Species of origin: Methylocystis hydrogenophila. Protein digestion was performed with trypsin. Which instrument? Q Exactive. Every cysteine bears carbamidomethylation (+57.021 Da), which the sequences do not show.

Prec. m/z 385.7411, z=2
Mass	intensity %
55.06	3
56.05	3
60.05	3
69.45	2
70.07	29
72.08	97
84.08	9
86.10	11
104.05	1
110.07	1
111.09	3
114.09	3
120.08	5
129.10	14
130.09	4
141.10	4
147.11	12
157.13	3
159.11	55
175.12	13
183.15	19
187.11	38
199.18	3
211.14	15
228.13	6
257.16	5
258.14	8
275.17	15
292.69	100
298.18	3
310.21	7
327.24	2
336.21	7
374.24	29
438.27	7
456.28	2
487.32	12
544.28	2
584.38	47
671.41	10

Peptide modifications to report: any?
No, nothing to report.

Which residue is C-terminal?
Lysine [K].

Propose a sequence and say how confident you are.
1) VSPIVQK - 99%

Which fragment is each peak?
y1 = 147.11, y2 = 275.17, y3 = 374.24, y4 = 487.32, y5 = 584.38, y5++ = 292.69, y6 = 671.41, y6++ = 336.21, b2 = 187.11, y1-H2O = 129.10, y1-NH3 = 130.09, y2-H2O = 257.16, y2-NH3 = 258.14, a2 = 159.11, internal-PI-CO = 183.15, internal-PI = 211.14, internal-VQ = 228.13, internal-SPI = 298.18, internal-PIV = 310.21, internal-PIVQ = 438.27, S immonium = 60.05, P immonium = 70.07, V immonium = 72.08, K-NH3 immonium = 84.08, L/I immonium = 86.10

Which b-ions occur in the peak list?
b2.